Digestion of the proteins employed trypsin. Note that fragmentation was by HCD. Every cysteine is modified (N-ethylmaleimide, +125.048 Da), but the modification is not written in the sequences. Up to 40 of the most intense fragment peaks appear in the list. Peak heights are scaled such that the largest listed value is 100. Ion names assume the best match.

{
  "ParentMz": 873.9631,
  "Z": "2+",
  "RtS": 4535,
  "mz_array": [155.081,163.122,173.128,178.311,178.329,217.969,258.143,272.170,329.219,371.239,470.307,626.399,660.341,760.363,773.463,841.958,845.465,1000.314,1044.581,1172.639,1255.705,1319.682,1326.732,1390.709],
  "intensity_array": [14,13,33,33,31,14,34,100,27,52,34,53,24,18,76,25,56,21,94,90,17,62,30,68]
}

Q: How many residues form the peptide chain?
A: 17 residues long.

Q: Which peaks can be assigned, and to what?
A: y2 +PR at 272.170 | y3 +V at 371.239 | y4 +V at 470.307 | y6 +GV at 626.399 | y7 +F at 773.463 | y10 +GDV at 1044.581 | y11 +Q at 1172.639 | y12 +M(+15.99) at 1319.682 | y12^2 at 660.341 | y13 +A at 1390.709 | b3 +SLG at 258.143 | b8 at 760.363 | a2 at 173.128 | precursor-64^2 at 841.958

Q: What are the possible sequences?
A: SLGVAM(+15.99)QGDVFGVVVPR
Reliability: very strong

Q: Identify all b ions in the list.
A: b3 and b8.

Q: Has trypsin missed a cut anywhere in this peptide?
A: No missed sites.